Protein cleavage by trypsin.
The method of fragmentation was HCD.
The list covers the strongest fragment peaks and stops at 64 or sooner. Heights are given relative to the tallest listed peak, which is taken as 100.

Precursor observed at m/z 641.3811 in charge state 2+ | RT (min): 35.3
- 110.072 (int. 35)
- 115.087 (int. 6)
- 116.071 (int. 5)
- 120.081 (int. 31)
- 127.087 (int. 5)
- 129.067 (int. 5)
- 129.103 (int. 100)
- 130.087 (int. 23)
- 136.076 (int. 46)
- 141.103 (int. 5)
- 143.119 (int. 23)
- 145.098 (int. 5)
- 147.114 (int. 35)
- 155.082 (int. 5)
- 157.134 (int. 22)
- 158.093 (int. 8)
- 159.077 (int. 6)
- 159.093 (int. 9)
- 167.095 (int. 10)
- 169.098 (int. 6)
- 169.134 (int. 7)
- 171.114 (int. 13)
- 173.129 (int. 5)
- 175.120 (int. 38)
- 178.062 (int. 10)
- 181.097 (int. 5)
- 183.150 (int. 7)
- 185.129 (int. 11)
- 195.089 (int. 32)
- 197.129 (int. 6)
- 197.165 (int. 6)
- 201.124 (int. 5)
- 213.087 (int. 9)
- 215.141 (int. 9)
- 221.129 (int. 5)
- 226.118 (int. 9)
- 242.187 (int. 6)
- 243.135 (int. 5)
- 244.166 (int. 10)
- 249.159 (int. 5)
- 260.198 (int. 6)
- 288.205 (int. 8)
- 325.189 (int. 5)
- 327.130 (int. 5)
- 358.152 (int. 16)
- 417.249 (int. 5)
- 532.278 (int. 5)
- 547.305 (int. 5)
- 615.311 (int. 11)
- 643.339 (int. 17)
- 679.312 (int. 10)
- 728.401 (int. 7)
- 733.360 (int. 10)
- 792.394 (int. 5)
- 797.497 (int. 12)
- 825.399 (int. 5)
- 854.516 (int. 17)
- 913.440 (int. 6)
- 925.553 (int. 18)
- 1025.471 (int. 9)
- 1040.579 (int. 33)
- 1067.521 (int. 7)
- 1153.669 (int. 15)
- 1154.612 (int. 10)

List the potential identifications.
KLDAGPVIALER
Probability: 99%
Lower-ranked matches: none

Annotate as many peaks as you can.
158.093 is y1-NH3, 175.120 is y1, 242.187 is b2, 417.249 is y3, 797.497 is y7, 854.516 is y8, 925.553 is y9, 1040.579 is y10, 1153.669 is y11

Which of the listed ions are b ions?
b2.

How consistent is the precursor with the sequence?
Theory gives m/z 641.3799; the error is then +1.9 ppm.